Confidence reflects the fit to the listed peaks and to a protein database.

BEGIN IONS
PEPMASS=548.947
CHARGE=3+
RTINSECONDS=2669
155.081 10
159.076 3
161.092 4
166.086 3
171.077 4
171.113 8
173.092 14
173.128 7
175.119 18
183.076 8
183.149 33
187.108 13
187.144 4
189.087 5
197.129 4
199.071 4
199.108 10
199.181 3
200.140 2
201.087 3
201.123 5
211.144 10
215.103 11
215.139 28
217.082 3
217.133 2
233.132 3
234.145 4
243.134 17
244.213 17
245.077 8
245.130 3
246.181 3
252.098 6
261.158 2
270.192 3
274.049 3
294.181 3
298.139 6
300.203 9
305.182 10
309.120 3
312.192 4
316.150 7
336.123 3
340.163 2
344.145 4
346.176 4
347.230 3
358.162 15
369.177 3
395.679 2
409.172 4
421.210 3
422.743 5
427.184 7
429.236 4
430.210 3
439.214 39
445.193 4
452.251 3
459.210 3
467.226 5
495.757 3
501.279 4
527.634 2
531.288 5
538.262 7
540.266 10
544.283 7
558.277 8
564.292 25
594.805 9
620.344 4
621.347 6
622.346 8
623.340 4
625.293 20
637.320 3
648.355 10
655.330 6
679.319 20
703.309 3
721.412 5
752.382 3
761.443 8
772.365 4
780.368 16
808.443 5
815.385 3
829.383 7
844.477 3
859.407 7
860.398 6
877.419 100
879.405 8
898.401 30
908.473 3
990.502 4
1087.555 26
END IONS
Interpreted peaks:
y(1) +R: 175.119
y(4) +C[+57.0215]TK: 564.292
y(5) +D: 679.319
y(5) 2+: 340.163
y(6) +T: 780.368
y(7) +P: 877.419
y(7) 2+: 439.214
y(8) +I: 990.502
y(8) 2+: 495.757
y(9) +P: 1087.555
y(9) 2+: 544.283
y(10) 2+ +T: 594.805
b(2) +IE: 243.134
b(3) +D: 358.162
b(5) +VT: 558.277
b(6) +P: 655.330
y(7)-H2O: 859.407
y(7)-NH3: 860.398
y(7)-H2O 2+: 430.210
b(5)-H2O: 540.266
b(6)-H2O: 637.320
a(2): 215.139
internal-TP-CO: 171.113
internal-VT-CO: 173.128
internal-PI-CO: 183.149
internal-DV-CO: 187.108
internal-TD-CO: 189.087
internal-TD-H2O: 199.071
internal-TP: 199.108
internal-VT: 201.123
internal-PI: 211.144
internal-DV: 215.103
internal-TD: 217.082
internal-ED: 245.077
internal-TPI-H2O: 294.181
internal-DVT-H2O: 298.139
internal-TPI: 312.192
internal-DVT: 316.150
internal-EDV: 344.145
internal-EDVT: 445.193
internal-PTDC[+57.0215]TK: 703.309
Interpretation: IEDVTPIPTDC[+57.0215]TKR
Match confidence: very high
Other possibilities: -
Molecular formula: C69H117N19O25S; Theoretical neutral mass: 1643.8189 Da; Intensity explained: 61%; Bond coverage: 10 of 13; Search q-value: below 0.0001; Source protein: Ribosomal protein S14, putative (EHI_012360, B1N2I3); Taxon: Entamoeba histolytica; Residues whose order the peaks leave open: I1-E2, C11-K13

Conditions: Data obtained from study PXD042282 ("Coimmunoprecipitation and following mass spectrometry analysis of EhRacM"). Origin (species): Entamoeba histolytica HM-1:IMSS. Conditions of this sample: strain: HM-1:IMSS; material: trophozoites; genotype: HA-EhRacM overexpression; treatment: DSP crosslinking; medium: BIS medium; extract: anti-HA co-immunoprecipitation eluate. Proteins were digested with trypsin. Note that the instrument was Orbitrap Fusion Lumos.